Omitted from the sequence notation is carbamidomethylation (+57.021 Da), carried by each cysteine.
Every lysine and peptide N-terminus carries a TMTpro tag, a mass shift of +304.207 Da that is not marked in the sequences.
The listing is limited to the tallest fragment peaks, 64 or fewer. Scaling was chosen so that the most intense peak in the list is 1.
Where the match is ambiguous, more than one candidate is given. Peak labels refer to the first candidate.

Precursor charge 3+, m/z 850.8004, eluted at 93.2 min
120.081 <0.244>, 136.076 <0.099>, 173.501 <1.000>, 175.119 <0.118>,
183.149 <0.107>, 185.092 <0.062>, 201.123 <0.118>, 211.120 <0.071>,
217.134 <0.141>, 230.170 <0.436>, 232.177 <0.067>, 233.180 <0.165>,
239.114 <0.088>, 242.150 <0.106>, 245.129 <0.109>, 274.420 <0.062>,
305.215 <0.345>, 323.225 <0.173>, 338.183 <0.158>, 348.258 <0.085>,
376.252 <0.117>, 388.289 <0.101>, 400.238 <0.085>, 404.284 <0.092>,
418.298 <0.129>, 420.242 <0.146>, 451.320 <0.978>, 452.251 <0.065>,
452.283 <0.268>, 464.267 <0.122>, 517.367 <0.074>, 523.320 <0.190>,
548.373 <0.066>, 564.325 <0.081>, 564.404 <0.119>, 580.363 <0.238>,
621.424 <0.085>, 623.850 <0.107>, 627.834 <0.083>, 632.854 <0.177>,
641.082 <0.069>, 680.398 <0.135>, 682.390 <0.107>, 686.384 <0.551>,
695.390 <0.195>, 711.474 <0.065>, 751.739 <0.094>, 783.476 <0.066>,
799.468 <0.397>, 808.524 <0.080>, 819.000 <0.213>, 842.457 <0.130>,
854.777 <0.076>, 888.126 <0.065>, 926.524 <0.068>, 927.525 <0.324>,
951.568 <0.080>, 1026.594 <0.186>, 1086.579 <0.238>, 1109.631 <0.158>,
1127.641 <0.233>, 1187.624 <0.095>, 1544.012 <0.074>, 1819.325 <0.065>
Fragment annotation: 451.320 -> y1 | 580.363 -> y2 | 695.390 -> y3 | 842.457 -> y4 | 1086.579 -> y6 | 1187.624 -> y7 | 452.283 -> b1 | 523.320 -> b2 | 686.384 -> b3 | 799.468 -> b4 | 927.525 -> b5 | 1026.594 -> b6 | 1127.641 -> b7 | 632.854 -> b8^2 | 682.390 -> b9^2 | 1109.631 -> b7-18 | 623.850 -> b8-18^2 | 201.123 -> internal VT | 211.120 -> internal TH-28 | 217.134 -> internal PF-28 | 239.114 -> internal TH | 242.150 -> internal IQ | 245.129 -> internal PF | 338.183 -> internal VTH | 120.081 -> F immonium | 136.076 -> Y immonium | 305.215 -> intact tag
Proposed peptides:
#1 FAYIQVTHVTPFFDEK, 99%
Precursor mass error: -0.9 ppm; Intensity explained: 56%; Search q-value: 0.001; Protein: Dedicator of cytokinesis protein 9 (Dock9, Q63603); Position in protein: 432-447; Organism: Rattus norvegicus

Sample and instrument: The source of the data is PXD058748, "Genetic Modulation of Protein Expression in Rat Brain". organism=Rattus norvegicus. Cleaved with trypsin. Mass spectrometer Orbitrap Fusion, fragmentation HCD.